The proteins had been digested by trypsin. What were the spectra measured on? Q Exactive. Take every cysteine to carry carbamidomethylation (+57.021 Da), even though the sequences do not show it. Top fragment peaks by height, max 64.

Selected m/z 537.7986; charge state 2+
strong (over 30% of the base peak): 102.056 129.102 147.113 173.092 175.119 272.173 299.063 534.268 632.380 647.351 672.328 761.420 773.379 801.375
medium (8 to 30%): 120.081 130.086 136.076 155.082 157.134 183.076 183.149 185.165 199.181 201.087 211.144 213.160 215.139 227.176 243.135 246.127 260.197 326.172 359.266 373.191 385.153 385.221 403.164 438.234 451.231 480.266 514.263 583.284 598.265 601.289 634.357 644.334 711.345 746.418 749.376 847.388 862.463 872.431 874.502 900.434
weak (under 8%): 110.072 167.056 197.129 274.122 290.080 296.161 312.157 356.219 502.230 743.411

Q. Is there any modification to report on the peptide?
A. No.

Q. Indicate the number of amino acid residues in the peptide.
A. The peptide has 9 residues.

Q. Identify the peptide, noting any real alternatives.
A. EALECIVIK
ID confidence: 0.99

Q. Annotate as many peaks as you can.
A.
- a1, 102.056
- y1-H2O, 129.102
- y1-NH3, 130.086
- y1, 147.113
- a2, 173.092
- b2-H2O, 183.076
- b2, 201.087
- y2, 260.197
- b3-H2O, 296.161
- y3, 359.266
- int CIV, 373.191
- int LEC-H2O, 385.153
- int LEC, 403.164
- int ECIV, 502.230
- y5, 632.380
- y6-H2O, 743.411
- y6, 761.420
- y7, 874.502
Probable co-eluting peptide: RLDESAEVIM(+15.99)FER [z=3] - y1 175.119, b3 385.221, y3 451.231, b4 514.263, y4 598.265, b5 601.289, b6 672.328, y5 711.345, b7 801.375